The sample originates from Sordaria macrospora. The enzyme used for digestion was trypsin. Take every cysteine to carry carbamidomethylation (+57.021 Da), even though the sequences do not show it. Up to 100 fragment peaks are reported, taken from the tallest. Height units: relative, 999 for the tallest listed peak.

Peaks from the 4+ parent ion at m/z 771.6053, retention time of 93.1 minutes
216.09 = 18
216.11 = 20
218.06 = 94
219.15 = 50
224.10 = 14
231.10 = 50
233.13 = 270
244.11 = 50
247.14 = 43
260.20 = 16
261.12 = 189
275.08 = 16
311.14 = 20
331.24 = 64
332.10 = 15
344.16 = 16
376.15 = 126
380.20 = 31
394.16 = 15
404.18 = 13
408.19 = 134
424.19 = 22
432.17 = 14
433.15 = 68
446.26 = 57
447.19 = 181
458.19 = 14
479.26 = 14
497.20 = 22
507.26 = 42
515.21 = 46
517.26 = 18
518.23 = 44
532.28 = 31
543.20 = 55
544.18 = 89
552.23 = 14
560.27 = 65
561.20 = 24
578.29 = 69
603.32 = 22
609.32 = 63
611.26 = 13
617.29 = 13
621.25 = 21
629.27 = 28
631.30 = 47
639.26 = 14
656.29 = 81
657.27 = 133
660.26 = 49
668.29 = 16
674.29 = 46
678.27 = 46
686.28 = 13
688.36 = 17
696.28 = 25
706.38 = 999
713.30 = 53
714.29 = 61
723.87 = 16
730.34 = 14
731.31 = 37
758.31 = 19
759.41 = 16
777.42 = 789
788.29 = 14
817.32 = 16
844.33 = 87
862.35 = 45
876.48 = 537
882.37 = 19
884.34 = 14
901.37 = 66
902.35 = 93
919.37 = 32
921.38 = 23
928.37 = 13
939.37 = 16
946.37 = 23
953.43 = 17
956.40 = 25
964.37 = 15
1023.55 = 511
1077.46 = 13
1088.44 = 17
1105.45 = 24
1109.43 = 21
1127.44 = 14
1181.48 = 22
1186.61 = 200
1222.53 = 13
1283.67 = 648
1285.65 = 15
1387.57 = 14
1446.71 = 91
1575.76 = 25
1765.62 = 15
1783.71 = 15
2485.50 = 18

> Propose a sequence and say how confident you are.
GCNTGALGMGWGSGTTEYPYFVAPYDALK
How sure: very high

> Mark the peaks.
| m/z | ion |
|---|---|
| 706.38 | y6+ |
| 777.42 | y7+ |
| 1283.67 | y11+ |
| 876.48 | y8+ |
| 1023.55 | y9+ |
| 233.13 | internal YP-CO |
| 1186.61 | y10+ |
| 261.12 | internal YP |
| 447.19 | internal APYD |
| 408.19 | internal PYF |
| 657.27 | b7-NH3+ |
| 376.15 | internal PYD |
| 218.06 | b2+ |
| 902.35 | b10-NH3+ |
| 1446.71 | y12+ |
| 544.18 | b6-NH3+ |
| 844.33 | b9-H2O+ |
| 656.29 | b7-H2O+ |
| 578.29 | internal PYFVA |
| 433.15 | b4+ |
| 901.37 | b10-H2O+ |
| 560.27 | internal PYDAL |
| 331.24 | y3+ |
| 609.32 | y5+ |
| 714.29 | b8-NH3+ |
| 446.26 | y4+ |
| 543.20 | b6-H2O+ |
| 713.30 | b8-H2O+ |
| 219.15 | internal FV-CO |
| 244.11 | internal GW |
| 231.10 | internal TE |
| 674.29 | b7+ |
| 862.35 | b9+ |
| 247.14 | internal FV |
| 507.26 | internal PYFV |
| 731.31 | b8+ |
| 919.37 | b10+ |
| 380.20 | y7-H2O++ |
| 1575.76 | y13+ |
| 1105.45 | b11+ |
| 561.20 | b6+ |
| 424.19 | internal YPY |
| 311.14 | internal YF |
| 216.11 | internal GW-CO |
| 688.36 | y6-H2O+ |
| 1088.44 | b11-NH3+ |
| 759.41 | y7-H2O+ |
| 260.20 | y2+ |
| 275.08 | internal CN |
| 723.87 | y12++ |
| 344.16 | internal NTGA |
| 1783.71 | b18-NH3+ |
| 394.16 | internal TEY |
| 332.10 | b3+ |
| 432.17 | internal GMGW |
| 1077.46 | a11+ |